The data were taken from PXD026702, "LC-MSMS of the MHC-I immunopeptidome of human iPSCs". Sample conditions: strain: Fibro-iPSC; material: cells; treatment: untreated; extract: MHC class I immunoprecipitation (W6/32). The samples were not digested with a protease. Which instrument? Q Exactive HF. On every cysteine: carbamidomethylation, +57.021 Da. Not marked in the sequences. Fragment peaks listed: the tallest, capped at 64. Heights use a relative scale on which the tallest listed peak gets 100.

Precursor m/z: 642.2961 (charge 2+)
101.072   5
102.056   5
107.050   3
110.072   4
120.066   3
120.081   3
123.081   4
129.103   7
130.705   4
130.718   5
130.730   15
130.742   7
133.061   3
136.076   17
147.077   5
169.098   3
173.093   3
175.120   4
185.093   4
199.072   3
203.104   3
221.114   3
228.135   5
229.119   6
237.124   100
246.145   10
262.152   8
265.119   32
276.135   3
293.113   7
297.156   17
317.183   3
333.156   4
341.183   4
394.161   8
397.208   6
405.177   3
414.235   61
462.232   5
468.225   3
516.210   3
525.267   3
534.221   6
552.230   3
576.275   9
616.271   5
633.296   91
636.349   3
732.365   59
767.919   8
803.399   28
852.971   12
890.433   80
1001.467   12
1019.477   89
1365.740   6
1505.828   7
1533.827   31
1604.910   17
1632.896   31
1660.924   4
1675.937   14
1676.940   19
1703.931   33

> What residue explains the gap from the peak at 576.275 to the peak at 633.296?
They sit 57.021 apart, and that matches glycine (G) (residue mass 57.021).

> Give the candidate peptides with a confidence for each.
TYESAVGNAESR, 99%

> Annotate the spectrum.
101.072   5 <none>
102.056   5 <imm E>
107.050   3 <none>
110.072   4 <none>
120.066   3 <none>
120.081   3 <none>
123.081   4 <none>
129.103   7 <none>
130.705   4 <none>
130.718   5 <none>
130.730   15 <none>
130.742   7 <none>
133.061   3 <none>
136.076   17 <imm Y>
147.077   5 <none>
169.098   3 <none>
173.093   3 <none>
175.120   4 <y1>
185.093   4 <none>
199.072   3 <none>
203.104   3 <none>
221.114   3 <none>
228.135   5 <internal-AVG>
229.119   6 <none>
237.124   100 <a2>
246.145   10 <none>
262.152   8 <y2>
265.119   32 <b2>
276.135   3 <none>
293.113   7 <internal-YE>
297.156   17 <none>
317.183   3 <none>
333.156   4 <none>
341.183   4 <none>
394.161   8 <b3>
397.208   6 <none>
405.177   3 <none>
414.235   61 <none>
462.232   5 <y4>
468.225   3 <none>
516.210   3 <none>
525.267   3 <none>
534.221   6 <b5-H2O>
552.230   3 <b5>
576.275   9 <y5>
616.271   5 <y6-NH3>
633.296   91 <y6>
636.349   3 <none>
732.365   59 <y7>
767.919   8 <none>
803.399   28 <y8>
852.971   12 <none>
890.433   80 <y9>
1001.467   12 <y10-H2O>
1019.477   89 <y10>
1365.740   6 <none>
1505.828   7 <none>
1533.827   31 <none>
1604.910   17 <none>
1632.896   31 <none>
1660.924   4 <none>
1675.937   14 <none>
1676.940   19 <none>
1703.931   33 <none>

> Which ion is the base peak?
At m/z 237.124: a2, corresponding to the first 2 residues (TY), charge 1+, minus CO.

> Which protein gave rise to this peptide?
Streptavidin (P22629, Streptomyces avidinii), residues 66 to 77.

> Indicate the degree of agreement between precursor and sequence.
Theoretical m/z = 642.2968, thus error = -1.0 ppm.

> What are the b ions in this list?
b2, b3 and b5.